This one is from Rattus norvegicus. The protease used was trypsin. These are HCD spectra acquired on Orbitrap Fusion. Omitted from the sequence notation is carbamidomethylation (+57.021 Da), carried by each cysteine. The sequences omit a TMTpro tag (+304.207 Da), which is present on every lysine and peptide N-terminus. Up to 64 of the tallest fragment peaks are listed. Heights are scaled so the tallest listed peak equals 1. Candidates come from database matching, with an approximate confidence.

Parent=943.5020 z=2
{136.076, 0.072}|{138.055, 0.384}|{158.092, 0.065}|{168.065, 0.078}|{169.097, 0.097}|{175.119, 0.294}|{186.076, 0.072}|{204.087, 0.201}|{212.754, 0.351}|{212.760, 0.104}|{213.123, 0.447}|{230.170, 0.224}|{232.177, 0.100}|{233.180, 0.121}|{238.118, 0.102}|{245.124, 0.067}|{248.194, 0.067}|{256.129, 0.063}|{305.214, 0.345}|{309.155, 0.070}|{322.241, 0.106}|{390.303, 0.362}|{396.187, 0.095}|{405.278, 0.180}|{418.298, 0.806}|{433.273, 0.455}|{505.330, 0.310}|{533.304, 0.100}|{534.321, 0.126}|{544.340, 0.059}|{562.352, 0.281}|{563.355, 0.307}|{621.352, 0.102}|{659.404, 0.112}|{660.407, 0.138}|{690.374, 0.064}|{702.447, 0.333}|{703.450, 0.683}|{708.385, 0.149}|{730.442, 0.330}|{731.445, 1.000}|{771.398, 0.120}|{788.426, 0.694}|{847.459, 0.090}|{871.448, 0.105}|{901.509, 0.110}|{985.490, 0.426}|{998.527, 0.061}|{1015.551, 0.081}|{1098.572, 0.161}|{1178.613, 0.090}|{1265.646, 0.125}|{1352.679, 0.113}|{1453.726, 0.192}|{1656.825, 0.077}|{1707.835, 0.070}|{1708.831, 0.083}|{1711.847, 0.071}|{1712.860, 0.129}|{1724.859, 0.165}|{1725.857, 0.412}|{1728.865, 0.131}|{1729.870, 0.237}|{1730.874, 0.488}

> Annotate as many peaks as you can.
m/z 175.119: y1 +R
m/z 533.304: y5
m/z 788.426: y8 +PAS
m/z 901.509: y9 +I
m/z 1015.551: y10 +N
m/z 1178.613: y11 +Y
m/z 1265.646: y12 +S
m/z 1352.679: y13 +S
m/z 1453.726: y14 +T
m/z 433.273: b1 +Q
m/z 534.321: b2 +T
m/z 621.352: b3 +S
m/z 708.385: b4 +S
m/z 871.448: b5 +Y
m/z 985.490: b6 +N
m/z 1098.572: b7 +I
m/z 158.092: y1-NH3
m/z 245.124: y2-NH3
m/z 771.398: y8-NH3
m/z 998.527: y10-NH3
m/z 690.374: b4-H2O
m/z 405.278: a1
m/z 238.118: int(PAS-H2O)
m/z 256.129: int(PAS)
m/z 136.076: Y immonium
m/z 305.214: cleaved tag

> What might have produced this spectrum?
QTSSYNIPASASISR
How sure: almost certain